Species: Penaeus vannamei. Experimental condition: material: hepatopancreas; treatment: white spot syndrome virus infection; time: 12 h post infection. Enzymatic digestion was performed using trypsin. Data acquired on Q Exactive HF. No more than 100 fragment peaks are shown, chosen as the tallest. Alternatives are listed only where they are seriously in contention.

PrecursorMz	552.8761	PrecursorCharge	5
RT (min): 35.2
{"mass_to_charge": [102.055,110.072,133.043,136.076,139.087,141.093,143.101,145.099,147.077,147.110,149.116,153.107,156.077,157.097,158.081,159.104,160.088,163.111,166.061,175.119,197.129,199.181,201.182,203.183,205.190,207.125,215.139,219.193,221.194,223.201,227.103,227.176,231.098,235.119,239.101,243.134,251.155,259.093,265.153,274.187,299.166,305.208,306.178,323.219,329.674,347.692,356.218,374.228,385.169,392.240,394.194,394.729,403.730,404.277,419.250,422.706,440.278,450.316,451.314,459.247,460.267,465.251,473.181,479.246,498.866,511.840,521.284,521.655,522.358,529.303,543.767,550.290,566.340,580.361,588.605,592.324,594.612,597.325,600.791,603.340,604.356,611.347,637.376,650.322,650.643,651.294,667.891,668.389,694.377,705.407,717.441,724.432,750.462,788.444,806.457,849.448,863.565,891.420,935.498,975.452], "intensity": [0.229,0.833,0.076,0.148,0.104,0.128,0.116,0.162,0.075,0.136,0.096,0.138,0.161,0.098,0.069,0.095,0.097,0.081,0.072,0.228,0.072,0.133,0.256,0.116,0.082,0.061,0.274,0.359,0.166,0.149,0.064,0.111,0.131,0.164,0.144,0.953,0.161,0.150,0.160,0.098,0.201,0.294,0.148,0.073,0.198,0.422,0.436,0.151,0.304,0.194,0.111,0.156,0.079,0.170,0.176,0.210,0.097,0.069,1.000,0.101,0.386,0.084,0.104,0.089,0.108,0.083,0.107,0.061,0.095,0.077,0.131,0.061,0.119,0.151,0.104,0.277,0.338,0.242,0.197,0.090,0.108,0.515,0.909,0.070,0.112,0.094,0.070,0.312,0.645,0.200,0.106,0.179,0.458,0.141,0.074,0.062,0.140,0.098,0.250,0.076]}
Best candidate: (+304.21)-SHEEGLENVHTEDVSVPHWVR (prob. 99%)
Modifications: an iTRAQ 8-plex tag on the N-terminus
Elemental formula: C113[13C]7H182N35[15N]O39
Calculated mass: 2759.3570 Da
Precursor error: -4.7 ppm
Bond coverage: 15 of 20
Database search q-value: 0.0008
Protein match: Carboxypeptidase Q (C7M84_003983, A0A3R7MAF5)
Species: Penaeus vannamei
Neutral mass: 2759.344 Da
Annotation: 110.07 is imm H, 694.38 is y5, 347.69 is y5^2, 460.27 is y3, 594.61 is b13^3, 597.33 is y4, 102.06 is imm E, 175.12 is y1, 422.71 is b5^2, 299.17 is y4^2, 329.67 is b3^2, 600.79 is b8^2, 392.24 is b1, 265.15 is b2^2, 543.77 is b7^2, 394.19 is b4^2, 274.19 is y2, 891.42 is b13^2, 479.25 is b6^2, 529.30 is b2, 975.45 is b15-H2O^2, 650.32 is b9^2